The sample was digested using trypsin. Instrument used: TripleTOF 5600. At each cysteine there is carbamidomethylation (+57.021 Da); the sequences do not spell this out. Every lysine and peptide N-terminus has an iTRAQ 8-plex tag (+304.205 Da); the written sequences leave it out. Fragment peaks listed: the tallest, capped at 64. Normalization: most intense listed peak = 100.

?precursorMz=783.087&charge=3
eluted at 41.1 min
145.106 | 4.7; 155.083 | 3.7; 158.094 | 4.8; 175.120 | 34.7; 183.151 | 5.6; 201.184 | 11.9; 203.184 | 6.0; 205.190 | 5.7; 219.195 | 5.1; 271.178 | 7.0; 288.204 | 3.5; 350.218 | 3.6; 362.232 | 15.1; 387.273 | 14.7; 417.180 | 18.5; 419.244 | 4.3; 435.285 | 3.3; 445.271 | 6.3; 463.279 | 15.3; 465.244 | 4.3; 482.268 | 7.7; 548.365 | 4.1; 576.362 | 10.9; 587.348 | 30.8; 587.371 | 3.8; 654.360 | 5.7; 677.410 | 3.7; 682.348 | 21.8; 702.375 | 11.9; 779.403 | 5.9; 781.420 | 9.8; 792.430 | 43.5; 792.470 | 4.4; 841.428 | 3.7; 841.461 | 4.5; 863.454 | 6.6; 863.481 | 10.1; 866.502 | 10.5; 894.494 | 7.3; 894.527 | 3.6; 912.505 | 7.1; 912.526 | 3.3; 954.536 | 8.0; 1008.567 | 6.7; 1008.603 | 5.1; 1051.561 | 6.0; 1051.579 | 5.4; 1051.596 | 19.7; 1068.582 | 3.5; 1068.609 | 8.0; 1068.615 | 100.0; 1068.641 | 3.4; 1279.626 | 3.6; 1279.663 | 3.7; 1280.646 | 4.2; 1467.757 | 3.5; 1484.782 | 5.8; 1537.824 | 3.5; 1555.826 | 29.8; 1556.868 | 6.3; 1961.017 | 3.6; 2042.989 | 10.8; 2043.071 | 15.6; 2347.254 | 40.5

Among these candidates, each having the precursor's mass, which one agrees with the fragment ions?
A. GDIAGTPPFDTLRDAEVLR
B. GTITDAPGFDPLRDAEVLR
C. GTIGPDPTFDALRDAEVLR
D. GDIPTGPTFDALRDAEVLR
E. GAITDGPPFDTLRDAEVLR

The answer is B.

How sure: very high, 99%
Annotation:
158.09,y1-NH3
175.12,y1
271.18,y2-NH3
288.20,y2
362.23,b1
387.27,y3
435.29,a2
445.27,b2-H2O
463.28,b2
482.27,internal DPLR
548.37,a3
576.36,b3
587.35,y5
677.41,b4
682.35,internal PLRDAE
702.38,y6
792.43,b5
841.46,y7-NH3
863.48,b6
954.54,y8-NH3
1051.60,y9-NH3
1068.62,y9
1279.66,b10
1467.76,y13-NH3
1484.78,y13
1537.82,y14-H2O
1555.83,y14
1961.02,b16
2043.07,b17-NH3
2347.25,parent